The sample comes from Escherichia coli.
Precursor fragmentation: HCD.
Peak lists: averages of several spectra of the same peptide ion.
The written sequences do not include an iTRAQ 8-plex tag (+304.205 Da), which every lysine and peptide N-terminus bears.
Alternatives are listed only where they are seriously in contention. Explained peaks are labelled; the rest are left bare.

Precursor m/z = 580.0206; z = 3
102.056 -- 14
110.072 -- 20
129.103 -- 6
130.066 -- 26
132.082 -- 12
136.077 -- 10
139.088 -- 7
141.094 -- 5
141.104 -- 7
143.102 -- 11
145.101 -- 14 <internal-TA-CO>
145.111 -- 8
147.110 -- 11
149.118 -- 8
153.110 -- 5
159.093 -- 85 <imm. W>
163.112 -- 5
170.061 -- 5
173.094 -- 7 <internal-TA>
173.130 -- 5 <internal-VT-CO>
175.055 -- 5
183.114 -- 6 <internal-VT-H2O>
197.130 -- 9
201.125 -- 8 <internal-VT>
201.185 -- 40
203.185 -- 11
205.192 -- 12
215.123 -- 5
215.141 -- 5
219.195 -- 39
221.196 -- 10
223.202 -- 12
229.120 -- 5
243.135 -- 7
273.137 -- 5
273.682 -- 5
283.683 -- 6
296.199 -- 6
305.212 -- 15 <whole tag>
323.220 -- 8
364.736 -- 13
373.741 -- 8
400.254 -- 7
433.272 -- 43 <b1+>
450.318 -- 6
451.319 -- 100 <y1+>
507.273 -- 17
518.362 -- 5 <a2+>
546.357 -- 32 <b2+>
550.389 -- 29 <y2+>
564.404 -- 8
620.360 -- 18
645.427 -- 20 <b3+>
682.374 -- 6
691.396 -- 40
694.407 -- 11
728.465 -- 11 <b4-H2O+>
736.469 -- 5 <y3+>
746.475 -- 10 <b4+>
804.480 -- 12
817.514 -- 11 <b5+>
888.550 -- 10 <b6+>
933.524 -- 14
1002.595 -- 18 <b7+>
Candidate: QLVTAANWVK (very strong)
Calculated monoisotopic mass: 1737.0399 Da
Cleavages seen: 9 of 9
Protein's organism: Escherichia coli